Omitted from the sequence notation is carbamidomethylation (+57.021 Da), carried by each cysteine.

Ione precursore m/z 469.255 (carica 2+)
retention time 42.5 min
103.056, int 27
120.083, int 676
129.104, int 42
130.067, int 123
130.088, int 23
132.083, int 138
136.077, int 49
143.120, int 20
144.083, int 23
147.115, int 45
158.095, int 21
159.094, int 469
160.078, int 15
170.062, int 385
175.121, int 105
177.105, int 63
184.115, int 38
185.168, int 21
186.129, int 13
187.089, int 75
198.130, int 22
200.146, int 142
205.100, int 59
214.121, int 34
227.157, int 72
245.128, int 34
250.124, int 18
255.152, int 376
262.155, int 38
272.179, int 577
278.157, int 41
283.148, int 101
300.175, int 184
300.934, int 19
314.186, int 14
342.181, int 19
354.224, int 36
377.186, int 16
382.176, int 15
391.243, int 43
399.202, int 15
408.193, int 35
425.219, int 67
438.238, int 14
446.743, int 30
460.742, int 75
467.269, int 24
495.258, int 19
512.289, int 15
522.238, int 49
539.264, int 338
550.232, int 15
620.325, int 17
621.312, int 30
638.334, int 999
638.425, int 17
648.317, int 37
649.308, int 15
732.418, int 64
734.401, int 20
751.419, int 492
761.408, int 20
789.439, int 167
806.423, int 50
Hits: {"WLVNYSR": 0.99}
Mods: none
Calculated mass: 936.4818 Da
Share of listed intensity explained: 53%
Cleavages seen: 6 of 6
Fragment assignments:
imm(Y)	136.077
y1-NH3	158.095
imm(W)	159.094
y1	175.121
internal VN	214.121
y2-NH3	245.128
y2	262.155
a2	272.179
b2	300.175
internal VNY	377.186
y3-NH3	408.193
y3	425.219
precursor-NH3++	460.742
y4-NH3	522.238
y4	539.264
y5-H2O	620.325
y5-NH3	621.312
y5	638.334
y6	751.419

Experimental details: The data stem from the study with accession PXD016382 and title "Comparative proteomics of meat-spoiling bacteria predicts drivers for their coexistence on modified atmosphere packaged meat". Sample conditions: material: bacterial cells; medium: meat simulation medium; time: exponential growth phase. The digest was prepared with trypsin. For these measurements the instrument was Q Exactive HF-X and fragmentation was done by HCD.